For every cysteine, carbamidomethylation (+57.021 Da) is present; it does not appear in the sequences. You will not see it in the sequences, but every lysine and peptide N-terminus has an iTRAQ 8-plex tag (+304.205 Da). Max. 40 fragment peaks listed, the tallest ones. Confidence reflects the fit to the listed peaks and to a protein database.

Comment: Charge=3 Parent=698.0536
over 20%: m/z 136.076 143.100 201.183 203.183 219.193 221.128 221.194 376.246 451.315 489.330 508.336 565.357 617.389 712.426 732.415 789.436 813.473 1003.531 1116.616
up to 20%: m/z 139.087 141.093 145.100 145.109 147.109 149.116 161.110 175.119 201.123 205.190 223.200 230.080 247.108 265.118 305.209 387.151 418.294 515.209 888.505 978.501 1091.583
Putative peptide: AIQN[Deamidated]GVDIYTFGGK
Reliability: 0.99
Modified residues: deamidation on N4
Formula: C81[13C]14H150N22[15N]2O28
Calculated monoisotopic mass: 2091.1462 Da
Precursor mass error: -3.4 ppm
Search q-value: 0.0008
Taxon: Microcystis aeruginosa
Observed mass: 2091.139 Da
Residues whose order the peaks leave open: none
Fragment annotation: 136.076 immonium Y; 247.108 int. YT-H2O; 265.118 int. YT; 305.209 whole tag; 376.246 b1; 387.151 int. N[Deamidated]GVD; 451.315 y1; 489.330 b2; 508.336 y2; 565.357 y3; 617.389 b3; 712.426 y4; 732.415 b4; 789.436 b5; 813.473 y5; 888.505 b6; 1003.531 b7; 1116.616 b8

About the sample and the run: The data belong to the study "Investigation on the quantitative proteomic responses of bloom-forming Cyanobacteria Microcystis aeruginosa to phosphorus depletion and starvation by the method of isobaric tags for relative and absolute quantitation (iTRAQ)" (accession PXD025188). The material is from Microcystis aeruginosa. Conditions of this sample: strain: FACHB-905; material: cells; medium: BG-11 with varied phosphorus; time: 7 days; mixed conditions: phosphorus 5.4 mg/L (2 replicates), 0.054 mg/L (3 replicates), 0 mg/L (3 replicates); fraction: SCX fraction 5. Proteolysis was carried out with trypsin. The measurements used Q Exactive HF as the mass spectrometer and HCD for fragmentation.